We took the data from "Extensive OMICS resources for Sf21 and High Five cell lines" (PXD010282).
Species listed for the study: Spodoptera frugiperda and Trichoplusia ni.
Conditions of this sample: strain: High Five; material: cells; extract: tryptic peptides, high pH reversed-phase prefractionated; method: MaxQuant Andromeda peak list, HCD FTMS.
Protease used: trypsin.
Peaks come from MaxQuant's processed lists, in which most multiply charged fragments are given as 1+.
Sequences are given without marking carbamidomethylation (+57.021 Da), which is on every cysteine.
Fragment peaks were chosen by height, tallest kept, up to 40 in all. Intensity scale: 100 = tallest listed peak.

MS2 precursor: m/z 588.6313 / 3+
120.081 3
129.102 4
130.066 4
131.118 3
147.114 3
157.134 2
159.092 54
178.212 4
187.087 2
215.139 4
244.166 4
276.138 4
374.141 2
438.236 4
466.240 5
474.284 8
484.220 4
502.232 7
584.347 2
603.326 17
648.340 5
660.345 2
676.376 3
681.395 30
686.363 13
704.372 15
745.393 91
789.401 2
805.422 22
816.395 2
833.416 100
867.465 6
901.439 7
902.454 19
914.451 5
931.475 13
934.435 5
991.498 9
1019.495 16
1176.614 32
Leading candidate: RVAFETEWPEM(+15.99)KPK
Match probability: 99%
Modified residues: oxidation on M11; Formula: C80H122N20O23S; Monoisotopic mass: 1762.8712 Da; Precursor error: +0.5 ppm; Matched intensity: 81%; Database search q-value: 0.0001; Source protein: glutathione transferase (LOC113497263, A0A7E5VWQ0); Location: 33-46; Species: Trichoplusia ni; Observed mass: 1762.872 Da
Explained peaks: 147.114 is y1+ | 244.166 is y2+ | 648.340 is y5+ | 745.393 is y6+ | 931.475 is y7+ | 466.240 is y7++ | 474.284 is b4+ | 603.326 is b5+ | 704.372 is b6+ | 833.416 is b7+ | 1019.495 is b8+ | 129.102 is y1-H2O+ | 681.395 is y6-CH4SO+ | 914.451 is y7-NH3+ | 120.081 is b2-NH3++ | 686.363 is b6-H2O+ | 816.395 is b7-NH3+ | 676.376 is a6+ | 805.422 is a7+ | 991.498 is a8+ | 276.138 is internal-M(+15.99)K | 374.141 is internal-PEM(+15.99) | 502.232 is internal-PEM(+15.99)K | 159.092 is immonium W